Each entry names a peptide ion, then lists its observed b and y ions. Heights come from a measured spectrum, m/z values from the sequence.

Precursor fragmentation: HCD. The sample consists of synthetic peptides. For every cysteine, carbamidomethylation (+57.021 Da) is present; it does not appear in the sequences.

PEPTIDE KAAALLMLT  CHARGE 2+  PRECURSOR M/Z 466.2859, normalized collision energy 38
mz=120.066 | I=78.0 | id=y1
mz=200.139 | I=4.2 | id=b2
mz=233.150 | I=30.0 | id=y2
mz=271.176 | I=12.1 | id=b3
mz=342.214 | I=12.2 | id=b4
mz=455.298 | I=53.3 | id=b5
mz=568.382 | I=100.0 | id=b6
mz=699.422 | I=50.5 | id=b7
mz=812.506 | I=2.5 | id=b8

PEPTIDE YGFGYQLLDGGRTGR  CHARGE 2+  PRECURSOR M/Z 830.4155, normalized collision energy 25
mz=175.119 | I=5.9 | id=y1
mz=232.140 | I=2.5 | id=y2
mz=333.188 | I=2.4 | id=y3
mz=425.182 | I=2.7 | id=b4
mz=536.797 | I=2.3 | id=y10²⁺
mz=588.245 | I=2.2 | id=b5
mz=603.332 | I=100.0 | id=y6
mz=618.328 | I=2.2 | id=y11²⁺
mz=646.839 | I=5.5 | id=y12²⁺
mz=716.304 | I=5.7 | id=b6
mz=718.359 | I=4.7 | id=y7
mz=720.373 | I=6.1 | id=y13²⁺
mz=743.360 | I=1.7 | id=b14²⁺
mz=748.884 | I=4.4 | id=y14²⁺
mz=942.472 | I=5.5 | id=b8
mz=1057.499 | I=41.9 | id=b9
mz=1485.712 | I=2.8 | id=b14

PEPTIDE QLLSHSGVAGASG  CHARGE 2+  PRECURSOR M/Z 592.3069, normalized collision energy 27
mz=163.071 | I=100.0 | id=y2
mz=234.108 | I=12.2 | id=y3
mz=242.150 | I=18.1 | id=b2
mz=291.130 | I=9.7 | id=y4
mz=355.234 | I=8.1 | id=b3
mz=362.167 | I=20.0 | id=y5
mz=411.727 | I=3.1 | id=b8²⁺
mz=447.246 | I=7.8 | id=b9²⁺
mz=475.756 | I=37.7 | id=b10²⁺
mz=511.275 | I=26.0 | id=b11²⁺
mz=518.257 | I=2.0 | id=y7
mz=554.791 | I=15.7 | id=b12²⁺
mz=579.325 | I=2.0 | id=b5
mz=605.289 | I=2.6 | id=y8
mz=666.357 | I=2.0 | id=b6
mz=723.378 | I=4.4 | id=b7
mz=742.348 | I=3.3 | id=y9
mz=822.447 | I=25.0 | id=b8
mz=829.380 | I=10.7 | id=y10
mz=893.484 | I=20.0 | id=b9
mz=942.464 | I=26.1 | id=y11
mz=950.505 | I=20.4 | id=b10
mz=1021.543 | I=35.6 | id=b11
mz=1055.548 | I=3.0 | id=y12

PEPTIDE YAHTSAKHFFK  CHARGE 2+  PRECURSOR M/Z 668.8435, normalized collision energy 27
mz=147.113 | I=9.4 | id=y1
mz=235.108 | I=4.8 | id=b2
mz=294.181 | I=21.9 | id=y2
mz=372.167 | I=36.3 | id=b3
mz=441.250 | I=13.9 | id=y3
mz=473.214 | I=12.4 | id=b4
mz=522.257 | I=8.6 | id=b9²⁺
mz=551.793 | I=100.0 | id=y9²⁺
mz=560.246 | I=2.3 | id=b5
mz=578.309 | I=22.2 | id=y4
mz=587.312 | I=17.9 | id=y10²⁺
mz=595.791 | I=29.2 | id=b10²⁺
mz=631.283 | I=4.6 | id=b6
mz=706.404 | I=7.6 | id=y5
mz=759.378 | I=7.0 | id=b7
mz=777.441 | I=8.4 | id=y6
mz=864.473 | I=27.5 | id=y7
mz=896.437 | I=1.5 | id=b8
mz=965.520 | I=39.7 | id=y8
mz=1043.506 | I=13.6 | id=b9
mz=1102.579 | I=8.7 | id=y9
mz=1190.574 | I=4.5 | id=b10

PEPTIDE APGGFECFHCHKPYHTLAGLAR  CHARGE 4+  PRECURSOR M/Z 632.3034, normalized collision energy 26
mz=169.097 | I=10.3 | id=b2
mz=175.119 | I=5.0 | id=y1
mz=226.119 | I=8.1 | id=b3
mz=416.262 | I=5.7 | id=y4
mz=419.748 | I=2.4 | id=y8²⁺
mz=487.299 | I=11.1 | id=y5
mz=549.806 | I=8.1 | id=y10²⁺
mz=600.383 | I=9.3 | id=y6
mz=609.261 | I=3.9 | id=b15³⁺
mz=613.854 | I=2.7 | id=y11²⁺
mz=642.944 | I=3.9 | id=b16³⁺
mz=656.654 | I=7.1 | id=y16³⁺
mz=680.638 | I=6.0 | id=b17³⁺
mz=682.383 | I=4.3 | id=y12²⁺
mz=699.668 | I=8.7 | id=y17³⁺
mz=701.430 | I=7.8 | id=y7
mz=748.691 | I=6.8 | id=y18³⁺
mz=761.019 | I=4.0 | id=b20³⁺
mz=762.399 | I=3.6 | id=y13²⁺
mz=763.327 | I=2.7 | id=b13²⁺
mz=767.698 | I=11.6 | id=y19³⁺
mz=786.706 | I=100.0 | id=y20³⁺
mz=819.056 | I=17.8 | id=y21³⁺
mz=913.388 | I=3.3 | id=b15²⁺
mz=1098.605 | I=3.5 | id=y10

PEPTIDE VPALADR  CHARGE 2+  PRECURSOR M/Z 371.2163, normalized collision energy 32
mz=175.119 | I=28.0 | id=y1
mz=197.128 | I=8.2 | id=b2
mz=268.166 | I=2.8 | id=b3
mz=290.146 | I=3.1 | id=y2
mz=321.682 | I=72.7 | id=y6²⁺
mz=361.183 | I=19.6 | id=y3
mz=474.267 | I=64.0 | id=y4
mz=545.304 | I=100.0 | id=y5
mz=642.357 | I=36.2 | id=y6

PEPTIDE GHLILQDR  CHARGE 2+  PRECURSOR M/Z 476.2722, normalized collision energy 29
mz=175.119 | I=20.1 | id=y1
mz=195.088 | I=100.0 | id=b2
mz=308.172 | I=54.6 | id=b3
mz=418.204 | I=10.9 | id=y3
mz=421.256 | I=11.5 | id=b4
mz=447.761 | I=13.1 | id=y7²⁺
mz=531.289 | I=38.4 | id=y4
mz=644.373 | I=71.8 | id=y5
mz=757.457 | I=85.5 | id=y6
mz=777.425 | I=2.5 | id=b7

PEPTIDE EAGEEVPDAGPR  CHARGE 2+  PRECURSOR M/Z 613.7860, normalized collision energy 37
mz=175.119 | I=2.3 | id=y1
mz=201.087 | I=6.2 | id=b2
mz=258.108 | I=7.5 | id=b3
mz=272.172 | I=2.1 | id=y2
mz=306.659 | I=7.3 | id=y6²⁺
mz=329.193 | I=5.9 | id=y3
mz=356.193 | I=0.2 | id=y7²⁺
mz=387.151 | I=5.0 | id=b4
mz=400.230 | I=88.6 | id=y4
mz=515.257 | I=5.7 | id=y5
mz=516.194 | I=1.6 | id=b5
mz=612.310 | I=100.0 | id=y6
mz=615.262 | I=0.3 | id=b6
mz=711.378 | I=23.1 | id=y7
mz=840.421 | I=19.7 | id=y8
mz=969.464 | I=3.5 | id=y9
mz=1026.485 | I=15.2 | id=y10
mz=1097.522 | I=0.9 | id=y11

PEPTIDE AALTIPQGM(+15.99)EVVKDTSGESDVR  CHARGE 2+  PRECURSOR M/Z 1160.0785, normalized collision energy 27
mz=175.119 | I=6.1 | id=y1
mz=256.166 | I=6.4 | id=b3
mz=274.187 | I=37.3 | id=y2
mz=357.213 | I=29.8 | id=b4
mz=470.297 | I=5.1 | id=b5
mz=850.390 | I=14.4 | id=y8
mz=899.466 | I=6.0 | id=b9
mz=925.433 | I=100.0 | id=y17²⁺
mz=965.417 | I=11.8 | id=y9
mz=981.975 | I=18.4 | id=y18²⁺
mz=1032.499 | I=10.2 | id=y19²⁺
mz=1089.041 | I=11.6 | id=y20²⁺
mz=1093.512 | I=12.8 | id=y10
mz=1192.580 | I=8.5 | id=y11
mz=1624.748 | I=7.9 | id=y15
mz=1849.860 | I=43.6 | id=y17

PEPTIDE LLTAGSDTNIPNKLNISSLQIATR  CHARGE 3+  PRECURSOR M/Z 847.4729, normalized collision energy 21
mz=175.119 | I=2.9 | id=y1
mz=227.175 | I=51.5 | id=b2
mz=276.167 | I=5.0 | id=y2
mz=328.223 | I=23.5 | id=b3
mz=347.204 | I=6.3 | id=y3
mz=399.260 | I=7.5 | id=b4
mz=456.282 | I=5.1 | id=b5
mz=460.288 | I=5.7 | id=y4
mz=494.793 | I=2.2 | id=y9²⁺
mz=543.314 | I=2.7 | id=b6
mz=588.346 | I=10.4 | id=y5
mz=608.356 | I=2.0 | id=y11²⁺
mz=658.341 | I=3.4 | id=b7
mz=663.357 | I=4.0 | id=b13²⁺
mz=672.404 | I=3.3 | id=y12²⁺
mz=701.430 | I=6.0 | id=y6
mz=719.899 | I=5.2 | id=b14²⁺
mz=729.425 | I=1.9 | id=y13²⁺
mz=759.388 | I=3.1 | id=b8
mz=776.920 | I=12.4 | id=b15²⁺
mz=777.952 | I=100.0 | id=y14²⁺
mz=788.462 | I=13.2 | id=y7
mz=833.462 | I=20.6 | id=b16²⁺
mz=834.494 | I=14.9 | id=y15²⁺
mz=873.431 | I=6.5 | id=b9
mz=875.495 | I=42.6 | id=y8
mz=876.978 | I=3.9 | id=b17²⁺
mz=891.515 | I=7.6 | id=y16²⁺
mz=942.039 | I=13.9 | id=y17²⁺
mz=977.036 | I=1.8 | id=b19²⁺
mz=986.515 | I=31.6 | id=b10
mz=988.579 | I=10.2 | id=y9
mz=999.553 | I=14.7 | id=y18²⁺
mz=1041.066 | I=1.7 | id=b20²⁺
mz=1043.069 | I=19.1 | id=y19²⁺
mz=1071.579 | I=61.1 | id=y20²⁺
mz=1102.621 | I=11.3 | id=y10
mz=1107.098 | I=33.4 | id=y21²⁺
mz=1157.622 | I=80.6 | id=y22²⁺
mz=1214.164 | I=2.4 | id=y23²⁺
mz=1215.706 | I=3.4 | id=y11
mz=1554.896 | I=2.3 | id=y14